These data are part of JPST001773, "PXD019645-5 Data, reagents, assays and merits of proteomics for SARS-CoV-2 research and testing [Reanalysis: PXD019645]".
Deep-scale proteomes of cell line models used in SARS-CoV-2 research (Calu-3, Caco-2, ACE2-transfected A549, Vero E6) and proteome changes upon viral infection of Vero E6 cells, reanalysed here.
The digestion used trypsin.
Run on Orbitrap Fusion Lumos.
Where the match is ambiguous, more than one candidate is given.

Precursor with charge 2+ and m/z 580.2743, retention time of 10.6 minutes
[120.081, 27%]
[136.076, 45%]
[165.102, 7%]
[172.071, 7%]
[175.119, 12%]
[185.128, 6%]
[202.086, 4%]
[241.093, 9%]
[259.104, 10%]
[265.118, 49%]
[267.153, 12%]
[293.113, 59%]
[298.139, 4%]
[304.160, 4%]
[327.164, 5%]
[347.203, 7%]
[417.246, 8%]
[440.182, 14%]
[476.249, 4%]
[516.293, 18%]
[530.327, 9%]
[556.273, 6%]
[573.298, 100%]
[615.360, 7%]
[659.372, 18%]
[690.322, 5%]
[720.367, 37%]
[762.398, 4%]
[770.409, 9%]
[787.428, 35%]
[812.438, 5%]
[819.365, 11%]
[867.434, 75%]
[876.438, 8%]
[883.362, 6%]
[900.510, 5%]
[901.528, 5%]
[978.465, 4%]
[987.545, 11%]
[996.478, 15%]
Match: YEFFPEATR (confident, 99%)
Molecular formula: C55H74N12O16 | Calculated monoisotopic mass: 1158.5346 Da | Matched intensity: 67% | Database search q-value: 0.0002
Peak assignments: immonium F at 120.081 | immonium Y at 136.076 | y1 at 175.119 | a2 at 265.118 | b2 at 293.113 | internal PEA at 298.139 | y3 at 347.203 | b3 at 440.182 | y4 at 476.249 | y5-NH3 at 556.273 | y5 at 573.298 | y6 at 720.367 | y7 at 867.434 | y8-H2O at 978.465 | y8 at 996.478
Another precursor seems to contribute: GNSLQEILER [z=2] - b2 at 172.071 | b3 at 259.104 | y2 at 304.160 | y3 at 417.246 | y4 at 530.327 | y5 at 659.372 | y6 at 787.428 | y7 at 900.510 | y8 at 987.545